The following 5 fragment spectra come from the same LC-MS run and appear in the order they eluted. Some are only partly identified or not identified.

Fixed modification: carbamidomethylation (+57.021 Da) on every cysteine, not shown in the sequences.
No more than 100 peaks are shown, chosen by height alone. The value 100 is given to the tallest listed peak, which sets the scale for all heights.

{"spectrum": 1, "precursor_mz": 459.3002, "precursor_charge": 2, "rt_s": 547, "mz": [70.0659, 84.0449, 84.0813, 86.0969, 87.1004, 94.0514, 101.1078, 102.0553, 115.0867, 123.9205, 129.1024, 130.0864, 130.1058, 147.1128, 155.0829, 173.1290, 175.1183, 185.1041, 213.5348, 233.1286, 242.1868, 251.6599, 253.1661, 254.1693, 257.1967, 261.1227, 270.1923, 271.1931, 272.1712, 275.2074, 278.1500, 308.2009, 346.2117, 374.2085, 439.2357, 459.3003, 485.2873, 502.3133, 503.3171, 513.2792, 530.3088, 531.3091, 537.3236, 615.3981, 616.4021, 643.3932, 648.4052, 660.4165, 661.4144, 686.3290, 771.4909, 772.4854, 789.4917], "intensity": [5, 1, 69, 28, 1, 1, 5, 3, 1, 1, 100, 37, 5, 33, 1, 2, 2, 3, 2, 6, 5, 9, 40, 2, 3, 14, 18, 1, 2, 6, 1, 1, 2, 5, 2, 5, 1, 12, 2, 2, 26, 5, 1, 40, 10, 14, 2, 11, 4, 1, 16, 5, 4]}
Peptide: IRPYIKK
How sure: about even
Fragment annotation:
70.0659 imm(P)
84.0813 imm(K-NH3)
86.0969 imm(L/I)
87.1004 imm(L/I)+i
101.1078 imm(K)
129.1024 y1-H2O
130.0864 y1-NH3
130.1058 y1-H2O+i
147.1128 y1
233.1286 internal PY-CO
242.1868 internal IK
253.1661 b2-NH3
254.1693 b2-NH3+i
257.1967 y2-H2O
261.1227 internal PY
270.1923 b2
271.1931 b2+i
275.2074 y2
374.2085 internal PYI
459.3003 parent²⁺
502.3133 a4
503.3171 a4+i
513.2792 b4-NH3
530.3088 b4
531.3091 b4+i
615.3981 a5
616.4021 a5+i
643.3932 b5
648.4052 y5
771.4909 b6

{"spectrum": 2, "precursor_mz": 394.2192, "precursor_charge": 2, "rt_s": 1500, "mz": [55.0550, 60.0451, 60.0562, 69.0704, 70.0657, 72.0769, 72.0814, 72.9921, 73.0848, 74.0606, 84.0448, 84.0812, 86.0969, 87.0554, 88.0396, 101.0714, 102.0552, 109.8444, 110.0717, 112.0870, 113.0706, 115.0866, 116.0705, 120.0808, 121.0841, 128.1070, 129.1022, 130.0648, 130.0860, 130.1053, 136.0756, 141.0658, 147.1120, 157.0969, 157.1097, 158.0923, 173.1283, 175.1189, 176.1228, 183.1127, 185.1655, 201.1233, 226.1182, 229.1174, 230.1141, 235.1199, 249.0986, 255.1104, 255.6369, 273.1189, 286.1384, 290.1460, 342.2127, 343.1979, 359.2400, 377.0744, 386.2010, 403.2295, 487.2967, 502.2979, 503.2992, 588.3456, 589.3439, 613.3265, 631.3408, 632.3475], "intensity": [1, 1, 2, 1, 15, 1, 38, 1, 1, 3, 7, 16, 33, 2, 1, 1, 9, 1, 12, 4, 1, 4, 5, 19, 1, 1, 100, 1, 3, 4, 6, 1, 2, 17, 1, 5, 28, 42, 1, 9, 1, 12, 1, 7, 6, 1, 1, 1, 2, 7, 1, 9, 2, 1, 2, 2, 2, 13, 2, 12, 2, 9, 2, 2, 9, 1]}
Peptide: not identified

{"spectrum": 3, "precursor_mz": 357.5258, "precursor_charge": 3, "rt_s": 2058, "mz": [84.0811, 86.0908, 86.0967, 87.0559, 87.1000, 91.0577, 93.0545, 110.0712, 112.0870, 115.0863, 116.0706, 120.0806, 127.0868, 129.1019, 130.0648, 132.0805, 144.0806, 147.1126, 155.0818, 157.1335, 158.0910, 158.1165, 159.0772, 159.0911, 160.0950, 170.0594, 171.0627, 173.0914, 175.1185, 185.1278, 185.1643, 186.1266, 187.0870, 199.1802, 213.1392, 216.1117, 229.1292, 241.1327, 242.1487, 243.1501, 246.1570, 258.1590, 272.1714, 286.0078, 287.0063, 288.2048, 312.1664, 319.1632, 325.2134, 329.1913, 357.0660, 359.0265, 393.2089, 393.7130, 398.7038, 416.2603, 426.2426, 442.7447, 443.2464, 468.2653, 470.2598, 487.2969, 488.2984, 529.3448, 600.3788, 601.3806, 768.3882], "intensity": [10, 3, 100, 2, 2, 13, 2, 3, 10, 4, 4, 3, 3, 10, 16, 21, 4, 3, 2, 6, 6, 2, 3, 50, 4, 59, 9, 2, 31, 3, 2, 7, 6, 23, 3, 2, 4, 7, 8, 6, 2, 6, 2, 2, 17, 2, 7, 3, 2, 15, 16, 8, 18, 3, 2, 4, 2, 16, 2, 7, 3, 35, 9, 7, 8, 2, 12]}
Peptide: no reliable match

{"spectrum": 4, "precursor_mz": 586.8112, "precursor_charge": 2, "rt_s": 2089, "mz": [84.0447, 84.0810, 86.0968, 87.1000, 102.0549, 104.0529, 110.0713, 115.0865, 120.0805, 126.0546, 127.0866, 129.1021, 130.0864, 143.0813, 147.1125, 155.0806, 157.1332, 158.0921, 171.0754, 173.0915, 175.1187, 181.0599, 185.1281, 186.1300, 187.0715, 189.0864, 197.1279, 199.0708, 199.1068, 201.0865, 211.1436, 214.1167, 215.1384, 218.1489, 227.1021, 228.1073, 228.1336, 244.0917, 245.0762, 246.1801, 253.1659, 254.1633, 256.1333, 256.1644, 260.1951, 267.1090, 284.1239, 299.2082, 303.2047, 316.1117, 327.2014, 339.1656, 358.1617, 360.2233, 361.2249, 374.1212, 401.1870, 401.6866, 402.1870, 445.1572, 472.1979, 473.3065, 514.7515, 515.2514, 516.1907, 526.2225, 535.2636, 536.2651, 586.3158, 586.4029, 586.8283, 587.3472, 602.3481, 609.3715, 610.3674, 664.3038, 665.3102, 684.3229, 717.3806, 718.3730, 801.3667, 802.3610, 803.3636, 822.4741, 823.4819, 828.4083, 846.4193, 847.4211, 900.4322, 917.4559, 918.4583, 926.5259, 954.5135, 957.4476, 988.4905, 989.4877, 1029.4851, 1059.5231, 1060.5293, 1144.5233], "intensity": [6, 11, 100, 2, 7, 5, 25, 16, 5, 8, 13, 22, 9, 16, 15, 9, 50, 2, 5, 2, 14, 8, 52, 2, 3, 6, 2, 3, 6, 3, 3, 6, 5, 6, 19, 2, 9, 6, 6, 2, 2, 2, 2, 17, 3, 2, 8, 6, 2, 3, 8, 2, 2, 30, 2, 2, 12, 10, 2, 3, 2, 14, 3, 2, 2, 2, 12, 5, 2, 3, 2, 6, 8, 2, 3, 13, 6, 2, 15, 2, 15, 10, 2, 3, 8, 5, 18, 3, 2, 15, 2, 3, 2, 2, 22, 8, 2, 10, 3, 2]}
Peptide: VAVGEDEIGGVK
How sure: highly likely
Could also be: VAGVEDEIGGVK (less likely)
The order of two neighbouring residues is in doubt.
Fragment annotation under the best match:
84.0447 imm(E-H2O)
84.0810 imm(K-NH3)
86.0968 imm(L/I)
87.1000 imm(L/I)+i
102.0549 imm(E)
129.1021 y1-H2O
130.0864 y1-NH3
147.1125 y1
214.1167 internal GGV
228.1336 internal AVG
246.1801 y2
299.2082 a4
303.2047 y3
327.2014 b4
358.1617 internal DEI
360.2233 y4
361.2249 y4+i
374.1212 internal EDE
473.3065 y5
602.3481 y6
717.3806 y7
828.4083 y8-H2O
846.4193 y8
847.4211 y8+i

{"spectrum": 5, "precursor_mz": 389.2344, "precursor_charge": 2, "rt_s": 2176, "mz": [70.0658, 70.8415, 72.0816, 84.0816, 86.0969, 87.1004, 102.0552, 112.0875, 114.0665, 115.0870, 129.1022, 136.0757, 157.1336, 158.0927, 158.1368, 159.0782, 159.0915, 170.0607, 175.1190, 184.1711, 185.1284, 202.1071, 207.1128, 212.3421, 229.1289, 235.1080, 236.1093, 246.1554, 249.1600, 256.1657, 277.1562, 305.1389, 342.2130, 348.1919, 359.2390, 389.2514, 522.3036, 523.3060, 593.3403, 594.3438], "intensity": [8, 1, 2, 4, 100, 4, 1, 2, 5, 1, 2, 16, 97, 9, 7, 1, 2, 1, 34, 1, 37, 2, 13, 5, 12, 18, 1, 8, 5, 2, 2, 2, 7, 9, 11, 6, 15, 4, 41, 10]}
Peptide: unidentified

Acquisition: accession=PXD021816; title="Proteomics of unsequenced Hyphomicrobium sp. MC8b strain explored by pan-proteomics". The sample was obtained from Hyphomicrobium sp. MC8b. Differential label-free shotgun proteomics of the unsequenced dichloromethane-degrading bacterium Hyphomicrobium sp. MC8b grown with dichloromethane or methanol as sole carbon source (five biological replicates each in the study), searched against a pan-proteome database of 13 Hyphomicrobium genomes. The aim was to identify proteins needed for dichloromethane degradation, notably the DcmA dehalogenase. The sample: strain: MC8b; material: cells; medium: mineral minimal medium; time: exponential phase; genome: PRJEB40967. The protease used was trypsin. The measurements were made on Q Exactive HF.